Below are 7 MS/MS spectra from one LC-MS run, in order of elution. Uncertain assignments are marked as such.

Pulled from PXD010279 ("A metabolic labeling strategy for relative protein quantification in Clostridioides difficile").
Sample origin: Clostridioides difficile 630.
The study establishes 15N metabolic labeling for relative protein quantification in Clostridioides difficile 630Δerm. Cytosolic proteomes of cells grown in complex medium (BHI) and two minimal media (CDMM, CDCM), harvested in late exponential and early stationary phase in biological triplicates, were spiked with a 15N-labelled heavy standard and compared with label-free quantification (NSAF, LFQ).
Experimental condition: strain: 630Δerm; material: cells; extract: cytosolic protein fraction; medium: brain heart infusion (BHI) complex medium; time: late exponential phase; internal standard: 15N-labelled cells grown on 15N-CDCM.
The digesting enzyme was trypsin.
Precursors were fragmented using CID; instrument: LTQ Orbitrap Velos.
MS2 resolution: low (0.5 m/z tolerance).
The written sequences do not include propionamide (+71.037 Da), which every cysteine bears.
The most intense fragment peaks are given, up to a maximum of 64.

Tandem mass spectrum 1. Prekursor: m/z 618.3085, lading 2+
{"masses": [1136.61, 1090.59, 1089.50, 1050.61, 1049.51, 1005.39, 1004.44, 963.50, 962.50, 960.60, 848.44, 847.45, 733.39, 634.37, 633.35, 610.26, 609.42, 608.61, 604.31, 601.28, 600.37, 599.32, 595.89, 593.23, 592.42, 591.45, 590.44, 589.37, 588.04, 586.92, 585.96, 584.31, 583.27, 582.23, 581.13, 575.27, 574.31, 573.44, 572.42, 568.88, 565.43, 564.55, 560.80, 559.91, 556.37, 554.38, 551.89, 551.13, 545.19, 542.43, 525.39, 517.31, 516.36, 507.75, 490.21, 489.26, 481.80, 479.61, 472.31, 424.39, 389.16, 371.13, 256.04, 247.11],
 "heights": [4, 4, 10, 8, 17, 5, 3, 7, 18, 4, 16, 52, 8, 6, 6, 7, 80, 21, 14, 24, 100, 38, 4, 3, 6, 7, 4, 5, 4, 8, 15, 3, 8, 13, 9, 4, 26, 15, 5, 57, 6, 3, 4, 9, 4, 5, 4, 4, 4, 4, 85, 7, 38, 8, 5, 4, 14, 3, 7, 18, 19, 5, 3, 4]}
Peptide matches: {"VSSN(+0.98)NESKLEK": "possible, 60%", "VSSNN(+0.98)ESKLEK": "unlikely, 35%"}
The doubt is over which residue is modified.
Measured neutral mass: 1234.602 Da
Peak identities for the leading candidate: 517.31 is y4; 604.31 is y5; 733.39 is y6; 847.45 is y7; 962.50 is y8; 481.80 is y8++; 1049.51 is y9; 525.39 is y9++; 1136.61 is y10; 568.88 is y10++; 960.60 is b9; 1089.50 is b10; 516.36 is y9-H2O++; 559.91 is y10-H2O++; 256.04 is b3-H2O; 389.16 is b4 or y3; 424.39 is y7++ or b8++; 609.42 is precursor-H2O++; 848.44 is y7 isotope; 963.50 is y8 isotope; 1050.61 is y9 isotope; 1090.59 is b10 isotope

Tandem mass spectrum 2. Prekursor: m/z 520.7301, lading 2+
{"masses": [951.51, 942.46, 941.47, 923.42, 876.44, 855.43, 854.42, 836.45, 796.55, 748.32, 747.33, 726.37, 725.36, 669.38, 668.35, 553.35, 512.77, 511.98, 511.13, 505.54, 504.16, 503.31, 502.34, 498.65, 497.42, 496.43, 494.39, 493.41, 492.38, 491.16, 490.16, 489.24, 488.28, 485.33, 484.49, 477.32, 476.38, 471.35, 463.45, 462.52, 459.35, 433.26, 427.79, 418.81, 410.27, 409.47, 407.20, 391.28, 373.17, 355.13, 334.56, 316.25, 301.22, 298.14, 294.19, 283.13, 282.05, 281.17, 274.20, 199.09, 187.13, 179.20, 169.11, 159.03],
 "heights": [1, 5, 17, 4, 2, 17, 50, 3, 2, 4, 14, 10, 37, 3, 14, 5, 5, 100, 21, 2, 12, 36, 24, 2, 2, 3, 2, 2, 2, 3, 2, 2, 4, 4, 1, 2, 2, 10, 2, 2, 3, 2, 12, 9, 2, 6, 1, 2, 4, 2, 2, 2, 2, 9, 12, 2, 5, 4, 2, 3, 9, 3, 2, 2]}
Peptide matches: {"VSEGN(+0.98)GSDFK": "confident, 99%"}
Cleavages seen: 7 of 9
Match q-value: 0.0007
Measured neutral mass: 1039.446 Da
Peak identities: 294.19 is y2; 496.43 is y4; 553.35 is y5; 668.35 is y6; 725.36 is y7; 854.42 is y8; 427.79 is y8++; 941.47 is y9; 471.35 is y9++; 187.13 is b2; 373.17 is b4; 488.28 is b5; 747.33 is b8; 836.45 is y8-H2O; 418.81 is y8-H2O++; 923.42 is y9-H2O; 169.11 is b2-H2O; 298.14 is b3-H2O; 355.13 is b4-H2O; 511.98 is precursor-H2O++; 669.38 is y6 isotope; 726.37 is y7 isotope; 748.32 is b8 isotope; 855.43 is y8 isotope; 942.46 is y9 isotope

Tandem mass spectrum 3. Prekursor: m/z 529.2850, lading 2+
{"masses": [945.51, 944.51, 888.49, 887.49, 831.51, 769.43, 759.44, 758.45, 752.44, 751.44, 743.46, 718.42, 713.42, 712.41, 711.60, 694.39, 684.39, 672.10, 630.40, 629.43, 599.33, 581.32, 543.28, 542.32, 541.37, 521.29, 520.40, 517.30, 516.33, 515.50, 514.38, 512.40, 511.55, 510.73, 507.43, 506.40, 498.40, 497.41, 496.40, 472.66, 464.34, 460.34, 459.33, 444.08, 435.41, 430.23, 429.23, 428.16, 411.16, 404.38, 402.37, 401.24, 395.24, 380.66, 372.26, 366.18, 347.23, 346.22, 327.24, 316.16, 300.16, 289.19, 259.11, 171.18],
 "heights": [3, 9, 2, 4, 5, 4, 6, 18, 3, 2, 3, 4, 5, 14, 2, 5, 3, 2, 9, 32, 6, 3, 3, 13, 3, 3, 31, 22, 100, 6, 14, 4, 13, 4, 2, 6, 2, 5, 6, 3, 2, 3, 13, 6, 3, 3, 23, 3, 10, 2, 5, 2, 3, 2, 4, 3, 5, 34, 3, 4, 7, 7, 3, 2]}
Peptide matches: {"LGQ(+0.98)EIGLGNR": "confident, 98%"}
Cleavages seen: 8 of 9
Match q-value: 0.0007
Measured neutral mass: 1056.555 Da
Peak identities: 289.19 is y2; 346.22 is y3; 459.33 is y4; 516.33 is y5; 629.43 is y6; 758.45 is y7; 887.49 is y8; 944.51 is y9; 171.18 is b2; 300.16 is b3; 429.23 is b4; 542.32 is b5; 599.33 is b6; 712.41 is b7; 769.43 is b8; 411.16 is b4-H2O; 581.32 is b6-H2O; 694.39 is b7-H2O; 751.44 is b8-H2O; 752.44 is b8-NH3; 401.24 is a4; 514.38 is a5; 684.39 is a7; 520.40 is precursor-H2O++; 430.23 is b4 isotope; 460.34 is y4 isotope; 517.30 is y5 isotope; 543.28 is b5 isotope; 630.40 is y6 isotope; 713.42 is b7 isotope; 759.44 is y7 isotope; 888.49 is y8 isotope; 945.51 is y9 isotope

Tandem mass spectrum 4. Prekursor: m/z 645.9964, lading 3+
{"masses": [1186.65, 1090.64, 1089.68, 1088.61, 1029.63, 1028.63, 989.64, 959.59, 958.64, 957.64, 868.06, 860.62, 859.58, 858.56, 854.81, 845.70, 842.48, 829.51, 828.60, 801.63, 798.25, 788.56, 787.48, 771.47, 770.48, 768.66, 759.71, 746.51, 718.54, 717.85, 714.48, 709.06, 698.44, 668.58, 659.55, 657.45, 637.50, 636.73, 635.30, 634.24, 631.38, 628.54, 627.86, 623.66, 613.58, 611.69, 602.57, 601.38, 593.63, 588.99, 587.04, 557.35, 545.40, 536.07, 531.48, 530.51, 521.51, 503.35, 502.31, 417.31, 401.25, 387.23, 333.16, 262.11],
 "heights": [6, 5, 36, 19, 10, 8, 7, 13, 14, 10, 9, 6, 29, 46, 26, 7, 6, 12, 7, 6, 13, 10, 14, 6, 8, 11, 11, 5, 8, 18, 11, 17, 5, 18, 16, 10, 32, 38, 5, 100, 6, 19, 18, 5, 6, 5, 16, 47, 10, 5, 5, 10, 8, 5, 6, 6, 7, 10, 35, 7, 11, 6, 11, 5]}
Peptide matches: {"EVLGEHVN(+0.98)QAGSLVTPER": "possible, 60%", "EVLGEHVNQ(+0.98)AGSLVTPER": "unlikely, 30%"}
The doubt is over which residue is modified.
Measured neutral mass: 1934.967 Da
Peak identities for the leading candidate: 401.25 is y3; 502.31 is y4; 601.38 is y5; 714.48 is y6; 801.63 is y7; 858.56 is y8; 587.04 is y11++; 636.73 is y12++; 798.25 is y15++; 854.81 is y16++; 333.16 is b6++; 611.69 is b12++; 668.58 is b13++; 717.85 is b14++; 768.66 is b15++; 746.51 is b7-H2O; 659.55 is b13-H2O++; 709.06 is b14-H2O++; 503.35 is y4 isotope; 602.57 is y5 isotope; 859.58 is y8 isotope

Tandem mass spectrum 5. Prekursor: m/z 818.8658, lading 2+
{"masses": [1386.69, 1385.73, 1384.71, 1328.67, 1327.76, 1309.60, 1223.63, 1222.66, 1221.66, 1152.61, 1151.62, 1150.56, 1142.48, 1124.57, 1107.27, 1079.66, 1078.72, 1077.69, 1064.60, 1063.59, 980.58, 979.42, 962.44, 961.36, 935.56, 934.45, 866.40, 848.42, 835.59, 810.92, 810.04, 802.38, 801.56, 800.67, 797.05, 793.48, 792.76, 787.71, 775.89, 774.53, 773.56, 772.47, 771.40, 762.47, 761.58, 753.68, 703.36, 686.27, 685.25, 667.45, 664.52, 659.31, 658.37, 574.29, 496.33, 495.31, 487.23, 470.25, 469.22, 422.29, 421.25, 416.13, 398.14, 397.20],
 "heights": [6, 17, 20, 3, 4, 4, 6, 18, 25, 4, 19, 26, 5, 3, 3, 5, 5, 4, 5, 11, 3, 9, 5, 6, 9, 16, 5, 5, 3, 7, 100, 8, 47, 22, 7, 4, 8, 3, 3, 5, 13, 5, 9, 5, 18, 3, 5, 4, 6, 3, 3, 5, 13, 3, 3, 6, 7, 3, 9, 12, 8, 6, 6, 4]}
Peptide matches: {"N(+0.98)HYASEYIYNAYK": "confident, 98%"}
Cleavages seen: 9 of 12
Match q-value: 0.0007
Measured neutral mass: 1635.717 Da
Peak identities: 495.31 is y4; 658.37 is y5; 771.40 is y6; 934.45 is y7; 1063.59 is y8; 1150.56 is y9; 1221.66 is y10; 1384.71 is y11; 761.58 is y12++; 416.13 is b3; 487.23 is b4; 574.29 is b5; 703.36 is b6; 866.40 is b7; 979.42 is b8; 1142.48 is b9; 398.14 is b3-H2O; 469.22 is b4-H2O; 685.25 is b6-H2O; 848.42 is b7-H2O; 961.36 is b8-H2O; 1124.57 is b9-H2O; 1309.60 is b11-H2O; 810.04 is precursor-H2O++; 659.31 is y5 isotope; 772.47 is y6 isotope; 935.56 is y7 isotope; 980.58 is b8 isotope; 1064.60 is y8 isotope; 1151.62 is y9 isotope; 1222.66 is y10 isotope; 1385.73 is y11 isotope

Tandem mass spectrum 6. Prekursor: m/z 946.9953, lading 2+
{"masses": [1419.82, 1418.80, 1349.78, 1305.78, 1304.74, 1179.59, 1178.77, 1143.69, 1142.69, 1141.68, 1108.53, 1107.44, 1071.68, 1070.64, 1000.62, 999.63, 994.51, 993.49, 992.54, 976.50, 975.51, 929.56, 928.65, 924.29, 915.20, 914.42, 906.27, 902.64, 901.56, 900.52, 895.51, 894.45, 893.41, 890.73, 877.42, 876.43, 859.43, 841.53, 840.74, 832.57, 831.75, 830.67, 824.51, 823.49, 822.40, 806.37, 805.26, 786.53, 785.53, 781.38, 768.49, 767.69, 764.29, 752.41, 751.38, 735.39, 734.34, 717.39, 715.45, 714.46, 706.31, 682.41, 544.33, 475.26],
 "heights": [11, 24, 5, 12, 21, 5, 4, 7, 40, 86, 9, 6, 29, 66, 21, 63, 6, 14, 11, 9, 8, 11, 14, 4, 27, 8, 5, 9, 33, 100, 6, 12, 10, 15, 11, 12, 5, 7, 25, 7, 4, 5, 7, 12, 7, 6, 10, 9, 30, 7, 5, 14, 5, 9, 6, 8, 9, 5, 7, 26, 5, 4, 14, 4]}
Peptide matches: {"IVN(+0.98)M(+15.99)NYAAVDAGINALVK": "probable, 90%", "IVNM(+15.99)N(+0.98)YAAVDAGINALVK": "unlikely, 10%"}
The doubt is over which residue is modified.
Cleavages seen: 10 of 17
Measured neutral mass: 1891.976 Da
Peak identities for the leading candidate: 544.33 is y5; 714.46 is y7; 785.53 is y8; 900.52 is y9; 999.63 is y10; 1070.64 is y11; 1141.68 is y12; 1304.74 is y13; 1418.80 is y14; 890.73 is y17++; 475.26 is b4; 752.41 is b6; 823.49 is b7; 894.45 is b8; 993.49 is b9; 1108.53 is b10; 1179.59 is b11; 1349.78 is b13; 734.34 is b6-H2O; 876.43 is b8-H2O; 975.51 is b9-H2O; 976.50 is b9-NH3; 715.45 is y7 isotope; 786.53 is y8 isotope; 824.51 is b7 isotope; 895.51 is b8 isotope; 901.56 is y9 isotope; 994.51 is b9 isotope; 1000.62 is y10 isotope; 1071.68 is y11 isotope; 1142.69 is y12 isotope; 1305.78 is y13 isotope; 1419.82 is y14 isotope

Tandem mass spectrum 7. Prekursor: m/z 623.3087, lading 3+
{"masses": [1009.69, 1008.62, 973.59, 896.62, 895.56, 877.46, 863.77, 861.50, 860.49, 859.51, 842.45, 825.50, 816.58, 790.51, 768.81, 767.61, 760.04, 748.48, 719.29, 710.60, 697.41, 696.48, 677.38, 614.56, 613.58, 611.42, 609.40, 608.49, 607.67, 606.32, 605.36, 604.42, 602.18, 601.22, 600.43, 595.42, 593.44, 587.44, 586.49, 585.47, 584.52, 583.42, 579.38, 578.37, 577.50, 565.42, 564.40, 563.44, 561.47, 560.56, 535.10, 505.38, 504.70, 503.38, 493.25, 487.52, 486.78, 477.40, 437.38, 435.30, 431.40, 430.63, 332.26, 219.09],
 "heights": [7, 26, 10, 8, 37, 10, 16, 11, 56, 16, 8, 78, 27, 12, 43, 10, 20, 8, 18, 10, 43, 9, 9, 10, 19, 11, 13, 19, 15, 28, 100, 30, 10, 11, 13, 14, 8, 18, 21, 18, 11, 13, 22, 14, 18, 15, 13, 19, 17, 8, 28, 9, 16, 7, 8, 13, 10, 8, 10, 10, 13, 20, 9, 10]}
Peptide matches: {"AFIVTDTFLYNN(+0.98)GYTK": "probable, 90%", "AFIVTDTFLYN(+0.98)NGYTK": "unlikely, 5%"}
The doubt is over which residue is modified.
Cleavages seen: 9 of 15
Measured neutral mass: 1866.904 Da
Peak identities for the leading candidate: 583.42 is y5; 697.41 is y6; 860.49 is y7; 973.59 is y8; 487.52 is y8++; 611.42 is y10++; 719.29 is y12++; 768.81 is y13++; 825.50 is y14++; 219.09 is b2; 332.26 is b3; 748.48 is b7; 895.56 is b8; 1008.62 is b9; 586.49 is b10++; 842.45 is y7-H2O; 896.62 is b8 isotope; 1009.69 is b9 isotope